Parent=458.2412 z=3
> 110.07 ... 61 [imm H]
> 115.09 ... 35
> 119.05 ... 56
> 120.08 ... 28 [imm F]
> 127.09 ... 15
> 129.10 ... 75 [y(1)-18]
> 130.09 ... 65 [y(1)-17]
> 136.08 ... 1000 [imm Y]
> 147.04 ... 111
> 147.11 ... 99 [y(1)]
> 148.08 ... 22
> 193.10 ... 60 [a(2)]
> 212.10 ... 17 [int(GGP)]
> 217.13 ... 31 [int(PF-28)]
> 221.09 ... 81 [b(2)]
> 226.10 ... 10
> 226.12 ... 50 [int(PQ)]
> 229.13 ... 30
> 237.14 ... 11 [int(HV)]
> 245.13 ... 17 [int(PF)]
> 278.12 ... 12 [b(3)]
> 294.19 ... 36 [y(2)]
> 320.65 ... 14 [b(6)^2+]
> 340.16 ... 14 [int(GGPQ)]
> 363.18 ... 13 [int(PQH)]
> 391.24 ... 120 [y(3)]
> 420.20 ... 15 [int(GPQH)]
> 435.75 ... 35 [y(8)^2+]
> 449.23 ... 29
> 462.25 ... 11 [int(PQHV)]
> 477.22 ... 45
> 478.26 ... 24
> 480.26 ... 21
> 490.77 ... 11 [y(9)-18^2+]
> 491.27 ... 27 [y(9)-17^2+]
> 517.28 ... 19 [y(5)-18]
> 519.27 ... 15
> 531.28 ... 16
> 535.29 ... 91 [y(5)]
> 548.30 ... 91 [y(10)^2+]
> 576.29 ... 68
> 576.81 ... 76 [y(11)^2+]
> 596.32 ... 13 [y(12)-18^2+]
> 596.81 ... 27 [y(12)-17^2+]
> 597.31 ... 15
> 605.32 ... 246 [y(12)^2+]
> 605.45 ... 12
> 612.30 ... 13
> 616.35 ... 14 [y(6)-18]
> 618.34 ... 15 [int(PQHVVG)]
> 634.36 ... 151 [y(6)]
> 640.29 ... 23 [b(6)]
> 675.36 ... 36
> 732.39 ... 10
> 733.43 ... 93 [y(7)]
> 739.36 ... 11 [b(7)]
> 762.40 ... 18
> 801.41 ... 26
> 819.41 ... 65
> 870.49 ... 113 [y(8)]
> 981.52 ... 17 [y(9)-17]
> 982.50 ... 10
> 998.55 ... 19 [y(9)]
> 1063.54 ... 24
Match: YGGPQHVVGSPFK [near certain]
Modified residues: none
Formula: C64H93N17O17
Precursor error: +6.0 ppm
Bond coverage: 11 of 12
Order taken from the database: G9-S10

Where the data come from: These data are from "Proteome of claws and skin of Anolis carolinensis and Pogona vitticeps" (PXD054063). The study covers Anolis carolinensis and Pogona vitticeps. Sample conditions: material: back skin. Proteolysis was carried out with trypsin. The spectra come from Orbitrap Exploris 480, and fragmentation was by HCD.